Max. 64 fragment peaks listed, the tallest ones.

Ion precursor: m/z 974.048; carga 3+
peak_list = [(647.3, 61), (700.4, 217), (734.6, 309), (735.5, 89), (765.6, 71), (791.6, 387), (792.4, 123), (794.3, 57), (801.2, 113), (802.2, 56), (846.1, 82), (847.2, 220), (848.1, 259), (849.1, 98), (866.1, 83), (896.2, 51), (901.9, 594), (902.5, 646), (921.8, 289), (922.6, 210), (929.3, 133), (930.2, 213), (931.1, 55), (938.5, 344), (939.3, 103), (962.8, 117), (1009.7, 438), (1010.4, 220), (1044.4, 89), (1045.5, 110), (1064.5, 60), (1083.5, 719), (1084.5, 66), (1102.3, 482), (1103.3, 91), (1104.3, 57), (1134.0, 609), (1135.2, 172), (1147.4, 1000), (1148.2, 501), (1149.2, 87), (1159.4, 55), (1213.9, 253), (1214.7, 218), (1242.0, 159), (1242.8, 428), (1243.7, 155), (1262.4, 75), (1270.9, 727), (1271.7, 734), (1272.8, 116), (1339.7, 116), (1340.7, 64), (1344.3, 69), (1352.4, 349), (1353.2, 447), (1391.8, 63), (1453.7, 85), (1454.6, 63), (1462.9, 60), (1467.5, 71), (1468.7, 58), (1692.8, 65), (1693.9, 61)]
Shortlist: {"GC(cam)YGGC(cam)TFC(cam)YINPYYGADEMHC(cam)PK": "highly likely, 90%"}
Modifications: carbamidomethylation on C2, carbamidomethylation on C6, carbamidomethylation on C9 and carbamidomethylation on C22; Molecular formula: C126H174N32O39S5; Intensity explained: 30%; Bond coverage: 11 of 23; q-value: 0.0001; Order taken from the database: G1-C2, C6-F8, P13-Y15, G16-D18, E19-K24
Fragment annotation:
- 734.6: y12(2+)
- 791.6: y13(2+)
- 801.2: y6
- 802.2: y6 M+1
- 848.1: y14(2+)
- 901.9: y22(3+)
- 929.3: y15(2+)
- 1009.7: y16(2+)
- 1044.4: y9
- 1045.5: b9-H2O
- 1213.9: y19(2+)
- 1242.0: y20(2+)
- 1270.9: y21(2+)
- 1352.4: y22(2+)
- 1453.7: b12
- 1454.6: b12 M+1
- 1467.5: y12
- 1468.7: y12 M+1

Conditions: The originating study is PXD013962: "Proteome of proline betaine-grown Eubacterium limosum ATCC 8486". The biological source of the sample is Eubacterium limosum. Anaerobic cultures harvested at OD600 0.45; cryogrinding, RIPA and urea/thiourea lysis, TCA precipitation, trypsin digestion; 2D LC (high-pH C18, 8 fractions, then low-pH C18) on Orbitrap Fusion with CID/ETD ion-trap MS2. Conditions of this sample: strain: ATCC 8486; material: cells; medium: defined medium with 50 mM proline betaine; treatment: growth substrate proline betaine. The peptides result from digestion with trypsin. Spectra from Orbitrap Fusion. MS2 resolution: low (0.5 m/z tolerance).